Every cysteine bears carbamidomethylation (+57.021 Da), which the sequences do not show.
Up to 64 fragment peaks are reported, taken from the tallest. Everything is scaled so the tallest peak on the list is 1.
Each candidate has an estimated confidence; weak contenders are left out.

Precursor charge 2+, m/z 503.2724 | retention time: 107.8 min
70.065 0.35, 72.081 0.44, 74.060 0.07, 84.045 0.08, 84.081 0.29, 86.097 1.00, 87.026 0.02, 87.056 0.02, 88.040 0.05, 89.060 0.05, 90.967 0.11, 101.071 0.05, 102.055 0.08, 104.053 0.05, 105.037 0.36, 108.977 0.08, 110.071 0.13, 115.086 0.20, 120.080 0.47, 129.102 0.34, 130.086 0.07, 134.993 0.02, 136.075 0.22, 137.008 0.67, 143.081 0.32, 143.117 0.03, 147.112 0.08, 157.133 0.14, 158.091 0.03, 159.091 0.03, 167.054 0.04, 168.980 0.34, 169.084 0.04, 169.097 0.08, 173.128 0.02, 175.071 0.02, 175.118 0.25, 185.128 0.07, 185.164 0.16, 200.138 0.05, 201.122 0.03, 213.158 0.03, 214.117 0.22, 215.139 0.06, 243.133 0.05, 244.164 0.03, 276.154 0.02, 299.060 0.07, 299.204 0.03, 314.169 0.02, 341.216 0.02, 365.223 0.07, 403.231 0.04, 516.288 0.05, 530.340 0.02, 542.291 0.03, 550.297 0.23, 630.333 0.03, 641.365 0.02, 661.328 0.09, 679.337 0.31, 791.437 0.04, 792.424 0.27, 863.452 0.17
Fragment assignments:
84.045 imm. E-H2O
86.097 imm. L/I
102.055 imm. E
115.086 a2
120.080 imm. F
143.081 b2
157.133 internal AL-CO
158.091 y1-NH3
175.118 y1
185.128 internal AL
214.117 b3
215.139 internal LE-CO
243.133 internal LE
314.169 internal ALE
403.231 y3
550.297 y4
661.328 y5-H2O
679.337 y5
792.424 y6
863.452 y7
Top hit: AAALEFLN(deam)R
Match probability: 0.98
Alternatives: none
Modified residues: deamidation on N8; Mass error: +1.1 ppm; Intensity explained: 46%; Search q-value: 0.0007; Order not shown by the fragments: L7-N8

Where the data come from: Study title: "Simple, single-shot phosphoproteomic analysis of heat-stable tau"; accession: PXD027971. The study's record names Macaca mulatta and Rattus norvegicus. Sample details: material: dorsolateral prefrontal cortex; time: 15.5 years of age; age group: young; extract: heat-stable fraction, total lysate (unenriched). Proteolysis: trypsin. Analysis was carried out on Q Exactive.